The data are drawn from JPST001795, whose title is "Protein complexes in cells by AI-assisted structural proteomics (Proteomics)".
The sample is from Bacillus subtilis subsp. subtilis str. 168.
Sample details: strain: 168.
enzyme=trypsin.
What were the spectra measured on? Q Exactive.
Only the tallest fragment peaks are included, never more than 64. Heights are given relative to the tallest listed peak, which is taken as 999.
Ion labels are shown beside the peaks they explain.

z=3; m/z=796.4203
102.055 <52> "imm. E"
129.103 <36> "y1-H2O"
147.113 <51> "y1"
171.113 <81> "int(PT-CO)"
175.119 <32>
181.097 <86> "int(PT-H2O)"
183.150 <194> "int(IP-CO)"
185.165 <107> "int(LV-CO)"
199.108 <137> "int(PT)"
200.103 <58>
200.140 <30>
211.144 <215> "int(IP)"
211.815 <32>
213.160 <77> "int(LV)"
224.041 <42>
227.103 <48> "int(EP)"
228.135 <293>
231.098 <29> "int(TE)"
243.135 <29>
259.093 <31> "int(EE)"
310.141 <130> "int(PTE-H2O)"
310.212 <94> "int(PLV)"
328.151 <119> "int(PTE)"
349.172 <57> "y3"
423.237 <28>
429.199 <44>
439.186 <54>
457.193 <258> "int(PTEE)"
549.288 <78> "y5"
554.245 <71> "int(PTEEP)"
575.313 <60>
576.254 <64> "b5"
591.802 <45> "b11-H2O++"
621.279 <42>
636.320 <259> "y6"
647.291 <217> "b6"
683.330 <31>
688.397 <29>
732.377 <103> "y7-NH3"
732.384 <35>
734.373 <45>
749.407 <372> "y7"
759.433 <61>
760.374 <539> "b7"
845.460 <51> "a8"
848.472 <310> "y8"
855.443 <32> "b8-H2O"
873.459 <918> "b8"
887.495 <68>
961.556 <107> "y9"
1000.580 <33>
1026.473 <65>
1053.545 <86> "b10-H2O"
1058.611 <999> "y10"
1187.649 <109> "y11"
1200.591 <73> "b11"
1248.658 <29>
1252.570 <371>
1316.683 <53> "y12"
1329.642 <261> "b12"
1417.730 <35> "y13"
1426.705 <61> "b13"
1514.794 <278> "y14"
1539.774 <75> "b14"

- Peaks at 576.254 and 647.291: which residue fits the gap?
  The gap is 71.037, which matches alanine (A), residue mass 71.037.

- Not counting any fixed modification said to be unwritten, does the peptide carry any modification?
  No, none to report.

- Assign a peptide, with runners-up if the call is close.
  VSDHHAIIPTEEPLVLSSLSDK
Confidence in the match: high

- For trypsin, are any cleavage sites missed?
  Zero missed sites.